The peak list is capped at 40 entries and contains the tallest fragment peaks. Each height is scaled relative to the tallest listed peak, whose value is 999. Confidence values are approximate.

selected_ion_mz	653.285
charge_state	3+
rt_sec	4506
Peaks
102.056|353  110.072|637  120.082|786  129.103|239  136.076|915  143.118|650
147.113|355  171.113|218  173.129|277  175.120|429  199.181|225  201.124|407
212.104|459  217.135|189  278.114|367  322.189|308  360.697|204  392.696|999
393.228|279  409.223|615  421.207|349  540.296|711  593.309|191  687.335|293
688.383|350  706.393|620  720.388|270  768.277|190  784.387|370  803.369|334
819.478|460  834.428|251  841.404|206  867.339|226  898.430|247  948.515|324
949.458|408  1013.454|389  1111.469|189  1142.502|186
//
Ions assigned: 102.056: immonium E, 120.082: immonium F, 129.103: y1-H2O+, 136.076: immonium Y, 147.113: y1+, 278.114: b2+, 768.277: y6+, 867.339: y7+, 1111.469: y9+
Leading candidate: YNFPNPNPFVEDDM(+15.99)DK
Reliability: 0.90
Chemical formula: C87H120N20O30S; Calculated mass: 1956.8200 Da; Intensity explained: 23%; Bond coverage: 5 of 15; From protein: Eukaryotic translation initiation factor 3 subunit D (EIF3D, O15371); Location: 335-350; Stretches of unproven order: Y1-N2, F3-N7, P8-F9, E11-D15

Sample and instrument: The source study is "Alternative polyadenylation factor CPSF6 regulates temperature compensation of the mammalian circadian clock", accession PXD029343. Organism: Homo sapiens. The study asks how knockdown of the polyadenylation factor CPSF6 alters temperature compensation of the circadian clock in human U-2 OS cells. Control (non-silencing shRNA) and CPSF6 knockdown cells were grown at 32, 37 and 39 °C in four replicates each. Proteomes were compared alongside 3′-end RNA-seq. Conditions of this sample: strain: U-2 OS; material: cells. For digestion, trypsin was used. MS instrument: Q Exactive HF | fragmentation: HCD.